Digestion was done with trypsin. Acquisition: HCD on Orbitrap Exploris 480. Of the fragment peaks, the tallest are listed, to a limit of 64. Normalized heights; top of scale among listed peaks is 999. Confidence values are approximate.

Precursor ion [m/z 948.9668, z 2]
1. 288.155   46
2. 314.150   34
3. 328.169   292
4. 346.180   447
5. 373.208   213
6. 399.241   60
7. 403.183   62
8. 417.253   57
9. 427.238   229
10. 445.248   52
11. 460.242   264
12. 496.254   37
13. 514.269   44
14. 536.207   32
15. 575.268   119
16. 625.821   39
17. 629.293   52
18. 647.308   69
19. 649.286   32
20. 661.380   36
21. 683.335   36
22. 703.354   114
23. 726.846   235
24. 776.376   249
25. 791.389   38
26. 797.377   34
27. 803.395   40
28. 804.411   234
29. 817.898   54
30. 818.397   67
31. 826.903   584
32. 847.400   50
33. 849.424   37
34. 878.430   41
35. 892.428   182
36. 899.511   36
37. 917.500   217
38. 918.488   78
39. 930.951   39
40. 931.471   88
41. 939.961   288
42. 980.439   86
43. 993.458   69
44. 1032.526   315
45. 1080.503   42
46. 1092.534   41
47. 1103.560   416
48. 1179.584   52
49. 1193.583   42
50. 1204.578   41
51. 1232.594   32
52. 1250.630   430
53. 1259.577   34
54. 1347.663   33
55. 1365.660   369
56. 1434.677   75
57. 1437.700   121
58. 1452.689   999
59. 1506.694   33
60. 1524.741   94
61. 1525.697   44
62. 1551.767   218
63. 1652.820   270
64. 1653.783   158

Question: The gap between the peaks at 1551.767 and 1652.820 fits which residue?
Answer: Peak-to-peak difference 101.053; matches threonine (T), residue mass 101.048.

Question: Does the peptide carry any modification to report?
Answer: None.

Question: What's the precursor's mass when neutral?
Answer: 1895.919 Da, the result of (m/z minus 1.00728) times 2.

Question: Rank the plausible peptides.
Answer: LMTVSDFADITKDSPEK 99%

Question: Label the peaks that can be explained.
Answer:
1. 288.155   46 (internal TVS)
2. 314.150   34 (none)
3. 328.169   292 (b3-H2O)
4. 346.180   447 (b3)
5. 373.208   213 (y3)
6. 399.241   60 (none)
7. 403.183   62 (internal TVSD)
8. 417.253   57 (a4)
9. 427.238   229 (b4-H2O)
10. 445.248   52 (b4)
11. 460.242   264 (y4)
12. 496.254   37 (none)
13. 514.269   44 (b5-H2O)
14. 536.207   32 (none)
15. 575.268   119 (y5)
16. 625.821   39 (y11++)
17. 629.293   52 (b6-H2O)
18. 647.308   69 (b6)
19. 649.286   32 (none)
20. 661.380   36 (none)
21. 683.335   36 (y12++)
22. 703.354   114 (y6)
23. 726.846   235 (y13++)
24. 776.376   249 (y14++)
25. 791.389   38 (none)
26. 797.377   34 (none)
27. 803.395   40 (none)
28. 804.411   234 (y7)
29. 817.898   54 (y15-H2O++)
30. 818.397   67 (y15-NH3++)
31. 826.903   584 (y15++)
32. 847.400   50 (b8-H2O)
33. 849.424   37 (none)
34. 878.430   41 (none)
35. 892.428   182 (y16++)
36. 899.511   36 (none)
37. 917.500   217 (y8)
38. 918.488   78 (none)
39. 930.951   39 (none)
40. 931.471   88 (none)
41. 939.961   288 (precursor-H2O++)
42. 980.439   86 (b9)
43. 993.458   69 (none)
44. 1032.526   315 (y9)
45. 1080.503   42 (none)
46. 1092.534   41 (none)
47. 1103.560   416 (y10)
48. 1179.584   52 (none)
49. 1193.583   42 (none)
50. 1204.578   41 (none)
51. 1232.594   32 (none)
52. 1250.630   430 (y11)
53. 1259.577   34 (none)
54. 1347.663   33 (y12-H2O)
55. 1365.660   369 (y12)
56. 1434.677   75 (y13-H2O)
57. 1437.700   121 (b13)
58. 1452.689   999 (y13)
59. 1506.694   33 (none)
60. 1524.741   94 (b14)
61. 1525.697   44 (none)
62. 1551.767   218 (y14)
63. 1652.820   270 (y15)
64. 1653.783   158 (none)